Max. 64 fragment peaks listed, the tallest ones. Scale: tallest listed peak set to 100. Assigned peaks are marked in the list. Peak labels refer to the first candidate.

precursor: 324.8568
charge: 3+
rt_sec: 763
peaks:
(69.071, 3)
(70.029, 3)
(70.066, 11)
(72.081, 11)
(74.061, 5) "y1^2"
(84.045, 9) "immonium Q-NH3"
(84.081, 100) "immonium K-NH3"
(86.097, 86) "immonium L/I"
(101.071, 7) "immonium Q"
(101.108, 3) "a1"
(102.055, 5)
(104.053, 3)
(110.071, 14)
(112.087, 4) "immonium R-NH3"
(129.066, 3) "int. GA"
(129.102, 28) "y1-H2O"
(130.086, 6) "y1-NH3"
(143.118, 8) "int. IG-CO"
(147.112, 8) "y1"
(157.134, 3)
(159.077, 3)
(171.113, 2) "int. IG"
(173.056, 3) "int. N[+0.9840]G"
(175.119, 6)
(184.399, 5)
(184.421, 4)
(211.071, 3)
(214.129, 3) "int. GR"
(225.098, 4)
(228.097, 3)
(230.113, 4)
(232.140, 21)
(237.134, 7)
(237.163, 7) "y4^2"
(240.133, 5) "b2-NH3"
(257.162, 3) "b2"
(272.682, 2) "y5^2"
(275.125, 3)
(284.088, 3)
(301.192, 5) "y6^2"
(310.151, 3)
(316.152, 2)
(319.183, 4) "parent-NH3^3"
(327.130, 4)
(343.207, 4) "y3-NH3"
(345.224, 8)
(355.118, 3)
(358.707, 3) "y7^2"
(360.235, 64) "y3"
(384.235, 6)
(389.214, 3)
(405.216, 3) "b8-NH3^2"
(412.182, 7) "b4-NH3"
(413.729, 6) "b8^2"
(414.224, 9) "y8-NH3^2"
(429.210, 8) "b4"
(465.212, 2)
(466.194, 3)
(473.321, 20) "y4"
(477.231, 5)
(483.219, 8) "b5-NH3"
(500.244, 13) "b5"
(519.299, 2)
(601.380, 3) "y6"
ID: KQN[+0.9840]GAIGRK
Est. probability: 99%
Modified residues: deamidation on N3
Theoretical neutral mass: 971.5512 Da
Error: -2.7 ppm
Intensity explained: 74%
Cleavages seen: 6 of 8
Taxon: Homo sapiens
Precursor neutral mass: 971.549 Da
Order not shown by the fragments: K1-Q2, G7-R8

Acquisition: Sampled organism(s): Homo sapiens. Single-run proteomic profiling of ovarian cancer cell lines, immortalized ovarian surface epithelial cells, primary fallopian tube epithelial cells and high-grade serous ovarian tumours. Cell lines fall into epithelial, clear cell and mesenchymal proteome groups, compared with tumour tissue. Experimental condition: material: high-grade serous ovarian tumour tissue; clinical group: high-grade serous ovarian cancer. The sample was digested using trypsin. Fragmentation technique: HCD.